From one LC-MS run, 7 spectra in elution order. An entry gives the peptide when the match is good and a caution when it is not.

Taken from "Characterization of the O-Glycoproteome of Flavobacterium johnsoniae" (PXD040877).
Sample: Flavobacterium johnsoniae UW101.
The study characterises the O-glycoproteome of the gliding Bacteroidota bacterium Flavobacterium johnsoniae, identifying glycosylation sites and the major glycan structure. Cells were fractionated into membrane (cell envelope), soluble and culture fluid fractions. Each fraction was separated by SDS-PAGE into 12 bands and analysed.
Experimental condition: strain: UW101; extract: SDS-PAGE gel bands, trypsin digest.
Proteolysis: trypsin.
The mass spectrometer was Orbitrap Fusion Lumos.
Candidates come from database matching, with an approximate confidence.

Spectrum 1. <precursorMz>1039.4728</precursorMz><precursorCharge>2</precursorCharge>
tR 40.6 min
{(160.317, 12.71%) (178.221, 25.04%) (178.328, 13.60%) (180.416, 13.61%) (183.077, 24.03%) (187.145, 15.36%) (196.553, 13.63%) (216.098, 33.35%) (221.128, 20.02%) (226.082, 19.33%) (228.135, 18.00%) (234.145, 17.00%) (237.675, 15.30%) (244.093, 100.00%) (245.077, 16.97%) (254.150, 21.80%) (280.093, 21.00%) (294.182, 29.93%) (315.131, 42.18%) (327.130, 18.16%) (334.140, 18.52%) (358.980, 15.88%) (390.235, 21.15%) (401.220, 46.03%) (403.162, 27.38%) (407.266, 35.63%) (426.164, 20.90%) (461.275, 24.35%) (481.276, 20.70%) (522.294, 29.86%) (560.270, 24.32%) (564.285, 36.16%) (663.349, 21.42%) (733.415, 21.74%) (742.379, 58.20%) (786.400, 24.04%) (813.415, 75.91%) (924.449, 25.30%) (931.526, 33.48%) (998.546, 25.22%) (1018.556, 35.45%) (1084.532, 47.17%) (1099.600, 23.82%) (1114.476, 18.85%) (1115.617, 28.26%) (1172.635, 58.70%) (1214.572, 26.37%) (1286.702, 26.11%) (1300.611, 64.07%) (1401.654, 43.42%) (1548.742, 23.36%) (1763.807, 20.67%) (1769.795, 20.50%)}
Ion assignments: a2 (216.10) | b2-H2O (226.08) | b2 (244.09) | y2 (294.18) | b3 (315.13) | y3 (407.27) | y4 (522.29) | y6 (742.38) | y7 (813.42) | y8-NH3 (924.45) | y9 (1084.53) | y11 (1300.61) | y12 (1401.65) | y16 (1763.81)
Ranking:
- NEAGGTFTSEE[Methyl]QAGYDLFK	0.85
Formula: C91H132N22O34
Mass error: +1.6 ppm
Backbone bonds with an ion: 10 of 18
Residues whose order the peaks leave open: N1-E2, G4-F7, S9-E10, E11-Q12, G14-Y15, F18-K19

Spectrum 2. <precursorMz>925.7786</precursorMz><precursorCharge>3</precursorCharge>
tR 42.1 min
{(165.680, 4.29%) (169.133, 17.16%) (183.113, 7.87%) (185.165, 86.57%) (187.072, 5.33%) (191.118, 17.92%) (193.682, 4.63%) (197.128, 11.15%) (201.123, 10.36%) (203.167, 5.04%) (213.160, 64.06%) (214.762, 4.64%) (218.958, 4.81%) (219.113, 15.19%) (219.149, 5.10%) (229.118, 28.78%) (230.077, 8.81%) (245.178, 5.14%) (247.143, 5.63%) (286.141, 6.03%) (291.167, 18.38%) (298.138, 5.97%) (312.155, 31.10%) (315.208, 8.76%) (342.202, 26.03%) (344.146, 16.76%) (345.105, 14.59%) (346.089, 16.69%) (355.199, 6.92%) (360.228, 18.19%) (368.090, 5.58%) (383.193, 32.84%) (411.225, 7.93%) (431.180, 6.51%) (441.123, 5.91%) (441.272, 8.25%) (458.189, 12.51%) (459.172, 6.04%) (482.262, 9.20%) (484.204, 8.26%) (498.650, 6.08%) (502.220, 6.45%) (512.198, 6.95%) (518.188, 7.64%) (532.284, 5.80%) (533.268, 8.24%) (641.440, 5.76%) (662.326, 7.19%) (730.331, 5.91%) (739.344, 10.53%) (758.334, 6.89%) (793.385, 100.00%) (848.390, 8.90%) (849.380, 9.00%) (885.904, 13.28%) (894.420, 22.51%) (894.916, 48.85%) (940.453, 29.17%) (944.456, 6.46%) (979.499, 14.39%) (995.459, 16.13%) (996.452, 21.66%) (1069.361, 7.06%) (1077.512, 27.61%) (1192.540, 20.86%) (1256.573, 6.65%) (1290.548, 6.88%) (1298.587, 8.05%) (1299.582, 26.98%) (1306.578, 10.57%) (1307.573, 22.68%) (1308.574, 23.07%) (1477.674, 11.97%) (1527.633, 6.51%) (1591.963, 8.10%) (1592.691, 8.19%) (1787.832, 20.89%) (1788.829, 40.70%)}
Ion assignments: internal-VP-CO (169.13) | a2 (185.17) | internal-DA (187.07) | internal-FA-CO (191.12) | internal-VP (197.13) | internal-DL-CO (201.12) | b2 (213.16) | internal-FA (219.11) | internal-VF-CO (219.15) | internal-DL (229.12) | internal-ND (230.08) | internal-VF (247.14) | internal-VDA (286.14) | y3 (291.17) | internal-PVD (312.16) | internal-DDL (344.15) | internal-NDD (345.11) | b3 (360.23) | internal-PVDA (383.19) | internal-VPVD (411.23) | internal-NDDL (458.19) | internal-PVDAV (482.26) | y5 (533.27) | y13-H2O++ (730.33) | y13++ (739.34) | b7-NH3 (758.33) | y7 (793.39) | y16-H2O++ (885.90) | y16++ (894.92) | y8 (940.45) | y17++ (944.46) | y9 (1077.51) | y10 (1192.54) | y11-NH3 (1290.55) | y11 (1307.57) | y11 M+1 (1308.57) | y13 (1477.67) | y14 (1592.69) | y16 (1788.83)
Ranking:
- LVFANDDLVPVDAVN[Deamidated]DHFPYNQGSK	0.98
Formula: C125H183N31O41
Mass error: -1.7 ppm
Backbone bonds with an ion: 13 of 24
Residues whose order the peaks leave open: L1-V2, A4-L8, P10-V11, A13-V14, P19-Y20, N21-Q22, G23-K25

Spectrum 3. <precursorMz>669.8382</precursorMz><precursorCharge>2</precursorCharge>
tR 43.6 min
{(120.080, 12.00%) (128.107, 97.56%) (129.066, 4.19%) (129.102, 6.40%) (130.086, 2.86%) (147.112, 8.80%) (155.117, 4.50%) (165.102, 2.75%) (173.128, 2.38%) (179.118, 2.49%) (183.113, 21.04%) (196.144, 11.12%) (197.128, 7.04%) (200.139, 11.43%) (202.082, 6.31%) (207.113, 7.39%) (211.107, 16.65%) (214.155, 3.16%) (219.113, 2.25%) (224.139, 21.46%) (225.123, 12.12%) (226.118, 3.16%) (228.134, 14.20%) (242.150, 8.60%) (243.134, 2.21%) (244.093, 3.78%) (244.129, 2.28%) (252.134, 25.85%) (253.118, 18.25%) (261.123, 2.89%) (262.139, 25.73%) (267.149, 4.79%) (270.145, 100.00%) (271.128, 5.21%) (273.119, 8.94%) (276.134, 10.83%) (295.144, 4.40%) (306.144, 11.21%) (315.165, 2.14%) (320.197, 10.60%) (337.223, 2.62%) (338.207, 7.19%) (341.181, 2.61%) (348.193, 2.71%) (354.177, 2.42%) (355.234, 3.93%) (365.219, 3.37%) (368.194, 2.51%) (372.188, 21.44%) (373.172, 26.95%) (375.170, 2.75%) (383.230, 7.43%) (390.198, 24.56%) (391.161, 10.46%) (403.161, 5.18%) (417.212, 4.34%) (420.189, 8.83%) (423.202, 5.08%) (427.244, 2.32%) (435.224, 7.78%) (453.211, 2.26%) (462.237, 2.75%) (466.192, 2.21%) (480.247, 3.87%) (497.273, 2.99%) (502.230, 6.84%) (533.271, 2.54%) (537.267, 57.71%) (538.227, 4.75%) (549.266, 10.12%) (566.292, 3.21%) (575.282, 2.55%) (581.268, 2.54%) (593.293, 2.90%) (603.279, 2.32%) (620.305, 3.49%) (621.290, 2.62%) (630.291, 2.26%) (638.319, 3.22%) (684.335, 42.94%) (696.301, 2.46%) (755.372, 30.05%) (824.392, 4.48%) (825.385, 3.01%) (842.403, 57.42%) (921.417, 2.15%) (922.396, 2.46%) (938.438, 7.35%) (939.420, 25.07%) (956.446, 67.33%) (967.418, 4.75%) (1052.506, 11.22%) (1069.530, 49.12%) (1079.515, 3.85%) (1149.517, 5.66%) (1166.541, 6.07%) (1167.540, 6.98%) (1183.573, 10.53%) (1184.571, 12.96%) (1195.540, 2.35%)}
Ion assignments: F immonium (120.08) | a1 (128.11) | y1-H2O (129.10) | y1-NH3 (130.09) | y1 (147.11) | internal-NL-CO (200.14) | internal-NS (202.08) | internal-AF (219.11) | internal-NL (228.13) | a2 (242.15) | internal-QD (244.09) | y2-H2O (244.13) | b2-H2O (252.13) | b2-NH3 (253.12) | y2 (262.14) | internal-FF-CO (267.15) | b2 (270.15) | internal-NSA (273.12) | internal-FQ (276.13) | internal-FF (295.14) | internal-SAF (306.14) | internal-LNS (315.17) | a3 (355.23) | b3-H2O (365.22) | y3-H2O (372.19) | y3-NH3 (373.17) | b3 (383.23) | y3 (390.20) | internal-FQD (391.16) | internal-NSAF (420.19) | internal-FFQ (423.20) | internal-SAFF (453.21) | b4-NH3 (480.25) | b4 (497.27) | y4 (537.27) | internal-FFQD (538.23) | b5-H2O (566.29) | b6-NH3 (638.32) | y5 (684.34) | y6 (755.37) | y7-H2O (824.39) | y7-NH3 (825.39) | y7 (842.40) | y8-H2O (938.44) | y8-NH3 (939.42) | y8 (956.45) | y9-NH3 (1052.51) | y9 (1069.53) | y10-NH3 (1166.54) | y10-NH3 M+1 (1167.54) | y10 (1183.57) | y10 M+1 (1184.57)
Ranking:
- [Acetyl]-LNLNSAFFQDK	0.35

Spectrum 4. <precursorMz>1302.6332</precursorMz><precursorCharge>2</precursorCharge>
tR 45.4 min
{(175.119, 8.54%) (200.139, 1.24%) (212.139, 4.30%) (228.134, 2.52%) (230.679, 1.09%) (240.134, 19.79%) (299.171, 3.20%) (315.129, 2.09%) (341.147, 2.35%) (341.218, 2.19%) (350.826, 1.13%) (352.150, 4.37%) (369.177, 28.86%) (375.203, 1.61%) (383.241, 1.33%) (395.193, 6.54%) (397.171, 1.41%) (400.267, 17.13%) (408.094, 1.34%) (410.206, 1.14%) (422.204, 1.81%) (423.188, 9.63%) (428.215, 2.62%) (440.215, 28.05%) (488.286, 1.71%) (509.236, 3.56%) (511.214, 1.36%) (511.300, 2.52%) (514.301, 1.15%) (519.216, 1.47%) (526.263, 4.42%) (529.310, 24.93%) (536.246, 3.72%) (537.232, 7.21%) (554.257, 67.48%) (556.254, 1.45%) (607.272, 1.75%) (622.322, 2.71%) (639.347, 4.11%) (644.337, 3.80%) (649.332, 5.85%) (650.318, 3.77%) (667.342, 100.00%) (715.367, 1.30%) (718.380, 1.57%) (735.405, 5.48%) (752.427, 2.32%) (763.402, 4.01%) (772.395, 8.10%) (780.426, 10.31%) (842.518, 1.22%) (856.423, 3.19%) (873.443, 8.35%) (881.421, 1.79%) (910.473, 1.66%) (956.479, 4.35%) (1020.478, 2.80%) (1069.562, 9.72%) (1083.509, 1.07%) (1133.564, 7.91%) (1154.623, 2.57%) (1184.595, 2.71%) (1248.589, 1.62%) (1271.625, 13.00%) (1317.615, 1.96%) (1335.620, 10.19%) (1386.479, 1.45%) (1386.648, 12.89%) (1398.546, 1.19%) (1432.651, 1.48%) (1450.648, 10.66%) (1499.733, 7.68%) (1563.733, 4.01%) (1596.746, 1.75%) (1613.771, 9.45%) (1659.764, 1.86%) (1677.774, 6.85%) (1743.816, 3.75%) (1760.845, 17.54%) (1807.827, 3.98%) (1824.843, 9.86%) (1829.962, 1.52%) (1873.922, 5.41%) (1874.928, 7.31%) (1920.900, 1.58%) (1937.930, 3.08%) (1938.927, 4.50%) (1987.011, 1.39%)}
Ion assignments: y1 (175.12) | internal-NL-CO (200.14) | a2 (212.14) | internal-NL (228.13) | b2 (240.13) | internal-ANL (299.17) | internal-NEA (315.13) | internal-NLI (341.22) | b3-NH3 (352.15) | b3 (369.18) | internal-IFN (375.20) | y3-NH3 (383.24) | y3 (400.27) | b4-H2O (422.20) | b4-NH3 (423.19) | internal-EANL (428.22) | b4 (440.22) | internal-NLIF (488.29) | y4-H2O (511.30) | a5 (526.26) | y4 (529.31) | b5-H2O (536.25) | b5-NH3 (537.23) | b5 (554.26) | a6 (639.35) | y5 (644.34) | b6-H2O (649.33) | b6-NH3 (650.32) | b6 (667.34) | y6 (715.37) | a7 (752.43) | b7-NH3 (763.40) | y7 (772.40) | b7 (780.43) | y8-NH3 (856.42) | y8 (873.44) | b8-NH3 (910.47) | y9-CH4SO (956.48) | y9 (1020.48) | y10-CH4SO (1069.56) | y10 (1133.56) | b10 (1154.62) | y11-CH4SO (1184.60) | y11 (1248.59) | y12-CH4SO (1271.63) | y12-H2O (1317.62) | y12 (1335.62) | y13-CH4SO (1386.65) | y13-H2O (1432.65) | y13 (1450.65) | y14-CH4SO (1499.73) | y14 (1563.73) | y15-CH4SO (1613.77) | y15-H2O (1659.76) | y15 (1677.77) | y16-CH4SO (1760.85) | y16-NH3 (1807.83) | y16 (1824.84) | y17-CH4SO (1873.92) | y17-CH4SO M+1 (1874.93) | y17-NH3 (1920.90) | y17 (1937.93) | y17 M+1 (1938.93) | y18-CH4SO (1987.01)
Ranking:
- [Delta:H(2)C(2)]-VNEANLIFNIDSDLM[Oxidation]TGADEPKR	0.85
Mass error: -0.7 ppm
Backbone bonds with an ion: 20 of 22
Residues whose order the peaks leave open: V1-N2, P21-K22

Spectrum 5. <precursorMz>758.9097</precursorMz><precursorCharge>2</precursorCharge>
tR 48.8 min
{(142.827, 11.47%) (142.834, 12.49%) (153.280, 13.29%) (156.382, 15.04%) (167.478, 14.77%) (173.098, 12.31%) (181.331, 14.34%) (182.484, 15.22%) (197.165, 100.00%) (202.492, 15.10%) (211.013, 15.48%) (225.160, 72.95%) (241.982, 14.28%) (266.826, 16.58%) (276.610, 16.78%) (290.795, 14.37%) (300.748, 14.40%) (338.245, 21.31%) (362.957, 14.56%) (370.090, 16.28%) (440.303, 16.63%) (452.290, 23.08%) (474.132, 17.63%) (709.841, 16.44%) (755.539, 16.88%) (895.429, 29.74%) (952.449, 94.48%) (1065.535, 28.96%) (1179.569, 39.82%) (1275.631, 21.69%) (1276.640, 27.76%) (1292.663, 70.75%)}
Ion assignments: a2 (197.17) | b2 (225.16) | b3 (338.25) | b4 (452.29) | y8 (895.43) | y9 (952.45) | y10 (1065.54) | y11 (1179.57) | y12-NH3 (1275.63) | y12-NH3 M+1 (1276.64) | y12 (1292.66)
Ranking:
- [Delta:H(2)C(2)]-VVLNLGGYNLGSER	0.35

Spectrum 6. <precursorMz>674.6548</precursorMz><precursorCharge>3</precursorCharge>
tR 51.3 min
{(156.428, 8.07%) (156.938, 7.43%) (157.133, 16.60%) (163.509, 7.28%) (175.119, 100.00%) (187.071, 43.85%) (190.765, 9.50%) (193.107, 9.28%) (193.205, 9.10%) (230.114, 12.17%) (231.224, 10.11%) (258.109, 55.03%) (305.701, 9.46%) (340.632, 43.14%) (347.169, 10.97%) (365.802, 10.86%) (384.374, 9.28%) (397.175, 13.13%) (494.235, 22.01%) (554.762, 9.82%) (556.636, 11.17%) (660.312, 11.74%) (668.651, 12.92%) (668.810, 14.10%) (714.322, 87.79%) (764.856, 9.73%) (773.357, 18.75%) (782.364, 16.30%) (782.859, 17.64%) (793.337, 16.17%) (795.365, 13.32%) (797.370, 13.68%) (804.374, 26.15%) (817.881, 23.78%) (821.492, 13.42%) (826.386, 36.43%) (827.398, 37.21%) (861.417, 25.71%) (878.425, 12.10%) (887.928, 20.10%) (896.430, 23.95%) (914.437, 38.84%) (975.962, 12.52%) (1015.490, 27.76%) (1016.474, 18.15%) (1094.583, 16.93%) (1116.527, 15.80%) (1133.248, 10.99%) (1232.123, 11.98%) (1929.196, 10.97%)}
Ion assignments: y1 (175.12) | b2 (187.07) | a3 (230.11) | b3 (258.11) | y3 (347.17) | y4 (494.24) | precursor-H2O+++ (668.65) | y6 (714.32) | b8 (793.34) | y15-NH3++ (817.88) | y15++ (826.39) | y7 (827.40) | y8-H2O (896.43) | y8 (914.44) | y18++ (975.96) | y9 (1015.49) | y10 (1116.53)
Ranking:
- ADALGVDIITTSLGYFGDR with a calcium ion in place of two protons (+37.947 Da); the site is not settled	0.90

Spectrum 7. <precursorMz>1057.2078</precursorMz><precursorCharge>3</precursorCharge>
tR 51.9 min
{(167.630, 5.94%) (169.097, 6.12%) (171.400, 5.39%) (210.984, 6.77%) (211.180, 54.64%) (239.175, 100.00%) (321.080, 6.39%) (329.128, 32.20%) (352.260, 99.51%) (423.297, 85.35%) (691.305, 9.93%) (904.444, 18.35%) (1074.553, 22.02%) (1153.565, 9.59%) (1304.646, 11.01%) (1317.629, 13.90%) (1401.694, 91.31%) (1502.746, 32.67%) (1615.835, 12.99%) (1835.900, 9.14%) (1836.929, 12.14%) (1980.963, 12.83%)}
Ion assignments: internal-PA (169.10) | a2 (211.18) | b2 (239.18) | internal-PAC[Carbamidomethyl] (329.13) | b3 (352.26) | b4 (423.30) | y7 (904.44) | y9 (1074.55) | y22++ (1153.57) | y11 (1304.65) | y25++ (1317.63) | y12 (1401.69) | y13 (1502.75) | y14 (1615.84) | y16 (1835.90)
Ranking:
- [Delta:H(2)C(2)]-VLIALPAC[Carbamidomethyl]PSAAGSGYLTPTEGINAMHYLR	0.40